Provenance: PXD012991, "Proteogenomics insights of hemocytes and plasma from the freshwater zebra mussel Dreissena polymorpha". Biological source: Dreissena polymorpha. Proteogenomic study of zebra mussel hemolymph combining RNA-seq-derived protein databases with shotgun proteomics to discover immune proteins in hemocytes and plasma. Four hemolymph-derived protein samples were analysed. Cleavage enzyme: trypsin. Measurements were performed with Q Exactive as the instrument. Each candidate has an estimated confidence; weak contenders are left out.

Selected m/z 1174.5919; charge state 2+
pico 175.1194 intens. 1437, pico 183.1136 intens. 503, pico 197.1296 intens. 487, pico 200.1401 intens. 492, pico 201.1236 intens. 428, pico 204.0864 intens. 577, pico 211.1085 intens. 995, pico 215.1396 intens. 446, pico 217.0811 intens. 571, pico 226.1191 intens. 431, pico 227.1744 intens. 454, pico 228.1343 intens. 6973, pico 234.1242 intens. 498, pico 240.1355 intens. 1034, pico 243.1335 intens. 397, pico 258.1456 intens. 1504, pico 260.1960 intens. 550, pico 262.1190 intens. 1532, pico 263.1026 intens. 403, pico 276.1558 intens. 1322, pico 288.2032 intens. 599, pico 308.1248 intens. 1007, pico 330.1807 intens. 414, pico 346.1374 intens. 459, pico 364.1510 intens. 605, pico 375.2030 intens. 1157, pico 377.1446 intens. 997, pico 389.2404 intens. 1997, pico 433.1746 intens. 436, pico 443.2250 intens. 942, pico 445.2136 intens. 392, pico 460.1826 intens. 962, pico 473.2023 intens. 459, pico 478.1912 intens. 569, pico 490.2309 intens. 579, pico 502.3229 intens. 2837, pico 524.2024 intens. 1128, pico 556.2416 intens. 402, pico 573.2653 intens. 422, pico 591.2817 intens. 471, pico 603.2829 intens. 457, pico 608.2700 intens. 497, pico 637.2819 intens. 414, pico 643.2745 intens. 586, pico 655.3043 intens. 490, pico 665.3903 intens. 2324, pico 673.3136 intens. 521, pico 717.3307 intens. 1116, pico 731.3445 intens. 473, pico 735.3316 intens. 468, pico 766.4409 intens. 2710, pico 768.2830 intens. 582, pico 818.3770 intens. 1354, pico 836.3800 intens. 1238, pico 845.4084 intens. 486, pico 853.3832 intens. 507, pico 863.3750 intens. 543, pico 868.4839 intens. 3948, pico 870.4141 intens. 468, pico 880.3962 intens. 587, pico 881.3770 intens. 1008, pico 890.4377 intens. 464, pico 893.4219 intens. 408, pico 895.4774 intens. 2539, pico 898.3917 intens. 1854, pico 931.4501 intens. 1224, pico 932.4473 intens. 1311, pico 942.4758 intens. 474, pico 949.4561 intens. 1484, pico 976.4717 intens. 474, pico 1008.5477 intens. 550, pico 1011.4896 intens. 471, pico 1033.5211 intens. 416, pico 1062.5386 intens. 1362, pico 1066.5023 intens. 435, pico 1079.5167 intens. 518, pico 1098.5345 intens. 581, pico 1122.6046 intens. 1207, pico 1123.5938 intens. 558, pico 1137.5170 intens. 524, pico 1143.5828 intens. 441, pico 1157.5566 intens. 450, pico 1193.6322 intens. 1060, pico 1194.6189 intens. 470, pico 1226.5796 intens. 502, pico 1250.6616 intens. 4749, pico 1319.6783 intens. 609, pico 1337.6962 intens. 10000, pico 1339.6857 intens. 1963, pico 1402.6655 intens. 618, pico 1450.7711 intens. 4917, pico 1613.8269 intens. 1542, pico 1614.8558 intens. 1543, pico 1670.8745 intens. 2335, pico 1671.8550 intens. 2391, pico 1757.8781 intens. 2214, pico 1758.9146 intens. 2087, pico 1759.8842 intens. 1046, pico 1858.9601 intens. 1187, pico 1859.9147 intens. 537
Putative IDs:
1. INFDTSGYISGANIETYLLEK	secure
Modified residues: none; Molecular formula: C106H162N24O36; Error: +4.6 ppm; Share of listed intensity explained: 62%; Cleavages seen: 18 of 20; Source protein: Myosin motor domain-containing protein (DPMN_026642, A0A9D4RDQ0); Protein positions: 149-169; Residues whose order the peaks leave open: I1-N2, E20-K21
Peak identities:
* 276.1558 = y2
* 389.2404 = y3
* 502.3229 = y4
* 665.3903 = y5
* 766.4409 = y6
* 895.4774 = y7
* 1008.5477 = y8
* 1122.6046 = y9
* 1193.6322 = y10
* 1250.6616 = y11
* 1337.6962 = y12
* 1450.7711 = y13
* 1613.8269 = y14
* 1670.8745 = y15
* 1757.8781 = y16
* 1858.9601 = y17
* 228.1343 = b2
* 375.2030 = b3
* 490.2309 = b4
* 591.2817 = b5
* 735.3316 = b7
* 898.3917 = b8
* 1011.4896 = b9
* 1226.5796 = b12
* 258.1456 = y2-H2O
* 1319.6783 = y12-H2O
* 211.1085 = b2-NH3
* 473.2023 = b4-NH3
* 573.2653 = b5-H2O
* 717.3307 = b7-H2O
* 880.3962 = b8-H2O
* 881.3770 = b8-NH3
* 1137.5170 = b11-H2O
* 200.1401 = a2
* 183.1136 = internal IS-H2O
* 201.1236 = internal IS
* 215.1396 = internal IE-CO
* 217.0811 = internal DT
* 227.1744 = internal LL
* 234.1242 = internal NF-CO
* 243.1335 = internal IE
* 262.1190 = internal NF
* 263.1026 = internal FD
* 308.1248 = internal SGY
* 346.1374 = internal FDT-H2O
* 364.1510 = internal FDT
* 377.1446 = internal NFD
* 478.1912 = internal NFDT